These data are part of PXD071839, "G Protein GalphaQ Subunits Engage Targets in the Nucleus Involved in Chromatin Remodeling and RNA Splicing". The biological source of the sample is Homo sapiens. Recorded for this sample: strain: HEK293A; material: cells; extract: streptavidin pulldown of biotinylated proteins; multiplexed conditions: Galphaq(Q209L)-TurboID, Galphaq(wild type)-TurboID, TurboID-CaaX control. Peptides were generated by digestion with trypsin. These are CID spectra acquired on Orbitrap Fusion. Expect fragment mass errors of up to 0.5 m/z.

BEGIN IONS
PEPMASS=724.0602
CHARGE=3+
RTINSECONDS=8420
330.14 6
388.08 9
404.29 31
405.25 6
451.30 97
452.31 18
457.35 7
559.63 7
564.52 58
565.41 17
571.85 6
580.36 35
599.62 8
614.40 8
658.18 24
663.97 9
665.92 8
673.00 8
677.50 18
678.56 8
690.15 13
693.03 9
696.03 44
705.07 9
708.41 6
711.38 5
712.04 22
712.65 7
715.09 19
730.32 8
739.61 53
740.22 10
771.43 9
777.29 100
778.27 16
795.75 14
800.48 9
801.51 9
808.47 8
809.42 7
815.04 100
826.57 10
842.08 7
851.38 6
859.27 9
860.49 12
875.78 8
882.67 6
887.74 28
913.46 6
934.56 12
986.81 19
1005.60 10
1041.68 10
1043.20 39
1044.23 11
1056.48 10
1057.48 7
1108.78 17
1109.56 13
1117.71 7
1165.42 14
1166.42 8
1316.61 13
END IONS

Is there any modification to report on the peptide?
Yes. Present: a TMTpro tag on the N-terminus and a TMTpro tag on K13.

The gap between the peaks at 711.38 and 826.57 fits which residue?
The peaks are 115.19 apart, matching aspartate (D) with residue mass 115.03.

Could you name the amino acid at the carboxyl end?
K (lysine).

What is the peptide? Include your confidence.
[+304.2071]-VPLWLQSSEDMEK[+304.2071]
Confidence: high

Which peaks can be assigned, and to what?
451.30 y1
580.36 y2
711.38 y3
826.57 y4
404.29 b1
614.40 b3
800.48 b4
913.46 b5
1041.68 b6
673.00 b9 2+
730.32 b10 2+
860.49 b12 2+
808.47 y4-H2O
599.62 b8-H2O 2+
663.97 b9-H2O 2+
851.38 b12-H2O 2+
405.25 b1 isotope
452.31 y1 isotope

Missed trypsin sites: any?
Missed sites: 0.